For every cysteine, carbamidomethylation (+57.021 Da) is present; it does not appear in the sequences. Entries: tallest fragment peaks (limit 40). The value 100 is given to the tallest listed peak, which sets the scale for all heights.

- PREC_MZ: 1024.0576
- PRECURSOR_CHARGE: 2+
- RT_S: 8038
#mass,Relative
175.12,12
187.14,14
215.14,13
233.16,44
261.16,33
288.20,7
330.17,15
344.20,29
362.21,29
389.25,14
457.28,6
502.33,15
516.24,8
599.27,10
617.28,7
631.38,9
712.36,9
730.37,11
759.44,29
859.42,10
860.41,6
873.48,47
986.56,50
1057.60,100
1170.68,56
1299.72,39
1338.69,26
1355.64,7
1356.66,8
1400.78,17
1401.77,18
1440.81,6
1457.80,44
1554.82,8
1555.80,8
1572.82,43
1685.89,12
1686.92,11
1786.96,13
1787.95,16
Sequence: FITLDGTEIALNGAELTIR (very high, 99%)
Modifications: none | Chemical formula: C91H151N23O30 | Error: +0.5 ppm | Matched intensity: 89% | Cleavages seen: 16 of 18 | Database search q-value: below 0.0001 | Source protein: Phenylalanine--tRNA ligase beta subunit (pheT, Q6MMJ1) | Protein positions: 292-310 | Observed mass: 2046.101 Da
Ion assignments:
  175.12 y1
  187.14 internal-IT-CO
  215.14 internal-IT
  233.16 a2
  261.16 b2
  288.20 y2
  330.17 internal-TLD
  344.20 b3-H2O
  362.21 b3
  389.25 y3
  457.28 b4-H2O
  502.33 y4
  631.38 y5
  730.37 b7-H2O
  759.44 y7
  859.42 b8-H2O
  873.48 y8
  986.56 y9
  1057.60 y10
  1170.68 y11
  1299.72 y12
  1400.78 y13
  1401.77 y13+i
  1457.80 y14
  1554.82 y15-H2O
  1555.80 y15-NH3
  1572.82 y15
  1685.89 y16
  1786.96 y17
  1787.95 y17+i

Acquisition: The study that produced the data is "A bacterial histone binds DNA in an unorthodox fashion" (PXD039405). The sample: organism: Bdellovibrio bacteriovorus; material: cells; extract: whole cell extract; method: Q Exactive, HCD, 120 min gradient. The digestion used trypsin. Dissociation method: HCD.